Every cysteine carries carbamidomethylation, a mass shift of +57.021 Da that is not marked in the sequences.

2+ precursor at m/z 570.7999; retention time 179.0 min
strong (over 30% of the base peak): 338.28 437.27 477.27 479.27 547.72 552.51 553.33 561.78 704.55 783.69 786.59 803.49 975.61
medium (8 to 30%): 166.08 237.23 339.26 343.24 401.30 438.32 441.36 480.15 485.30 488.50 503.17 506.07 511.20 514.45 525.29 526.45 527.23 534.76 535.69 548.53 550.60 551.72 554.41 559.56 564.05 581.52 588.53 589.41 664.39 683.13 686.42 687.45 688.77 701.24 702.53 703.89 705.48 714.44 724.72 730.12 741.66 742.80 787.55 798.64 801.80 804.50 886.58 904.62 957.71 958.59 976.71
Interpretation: SFLENLVTAF, probability 99%
Mods: none | Calculated mass: 1139.5863 Da | Error: -0.9 ppm | Intensity explained: 44% | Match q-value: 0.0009 | Measured neutral mass: 1139.585 Da | Residues whose order the peaks leave open: S1-E4
Peaks accounted for: 803.49 is b7+ | 704.55 is b6+ | 437.27 is y4+ | 975.61 is b9+ | 561.78 is precursor-H2O++ | 338.28 is y3+ | 477.27 is b4+ | 804.50 is b7+ M+1 | 976.71 is b9+ M+1 | 166.08 is y1+ | 237.23 is y2+ | 686.42 is b6-H2O+ | 550.60 is y5+ | 958.59 is b9-NH3+ | 664.39 is y6+ | 904.62 is b8+ | 886.58 is b8-H2O+ | 438.32 is y4+ M+1 | 705.48 is b6+ M+1

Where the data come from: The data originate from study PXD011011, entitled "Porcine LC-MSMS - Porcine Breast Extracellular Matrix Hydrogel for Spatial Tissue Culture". The sample was obtained from Sus scrofa domesticus. Conditions of this sample: material: decellularized breast fatty tissue extracellular matrix. Cleavage enzyme: trypsin. Analysis was carried out on LTQ Orbitrap Elite. Fragment m/z values are accurate only to about 0.5.